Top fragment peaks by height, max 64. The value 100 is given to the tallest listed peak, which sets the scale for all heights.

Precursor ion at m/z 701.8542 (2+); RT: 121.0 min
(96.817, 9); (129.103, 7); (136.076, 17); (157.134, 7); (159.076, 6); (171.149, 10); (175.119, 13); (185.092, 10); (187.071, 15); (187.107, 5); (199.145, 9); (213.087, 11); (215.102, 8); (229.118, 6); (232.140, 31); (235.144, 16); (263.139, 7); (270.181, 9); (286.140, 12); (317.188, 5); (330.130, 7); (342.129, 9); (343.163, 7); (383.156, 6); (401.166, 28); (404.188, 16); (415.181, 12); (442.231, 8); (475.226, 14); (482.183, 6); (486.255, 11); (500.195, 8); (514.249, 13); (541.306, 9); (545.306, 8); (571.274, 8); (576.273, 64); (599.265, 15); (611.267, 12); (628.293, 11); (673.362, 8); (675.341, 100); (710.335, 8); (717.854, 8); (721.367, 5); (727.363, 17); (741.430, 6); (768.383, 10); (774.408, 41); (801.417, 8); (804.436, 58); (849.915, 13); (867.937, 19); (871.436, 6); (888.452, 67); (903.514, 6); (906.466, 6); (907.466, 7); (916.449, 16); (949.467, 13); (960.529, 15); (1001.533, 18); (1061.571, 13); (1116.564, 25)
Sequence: ADVDLNVVTAGDGR picked at isotope +1 (90%)
Formula: C57H96N18O23
Calculated mass: 1400.6896 Da
Matched intensity: 60%
Cleavages seen: 11 of 13
Peak labels: y1 at 175.119, y2 at 232.140, y4 at 404.188, y5 at 475.226, y6 at 576.273, y7 at 675.341, y8 at 774.408, y9 at 888.452, y10 at 1001.533, y11 at 1116.564, b2 at 187.071, b3 at 286.140, b4 at 401.166, b5 at 514.249, b6 at 628.293, b7 at 727.363, b4-H2O at 383.156, b6-NH3 at 611.267, b7-NH3 at 710.335, a2 at 159.076, a5 at 486.255, int. VV-CO at 171.149, int. DV-CO at 187.107, int. VV at 199.145, int. DV at 215.102, int. DL at 229.118, int. DVD at 330.130, int. DLN at 343.163, int. VDLN at 442.231
Another precursor seems to contribute: DPETGVPNVGVYR/2 at m/z 701.85, with b2 at 213.087, b3 at 342.129, b5 at 500.195, b6 at 599.265, y7 at 804.436, y9 at 960.529, y10 at 1061.571

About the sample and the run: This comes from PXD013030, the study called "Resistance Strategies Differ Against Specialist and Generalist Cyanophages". Sample conditions: organism: Synechococcus; treatment: uninfected. Proteolysis was carried out with trypsin. MS/MS on Q Exactive, fragmentation by HCD.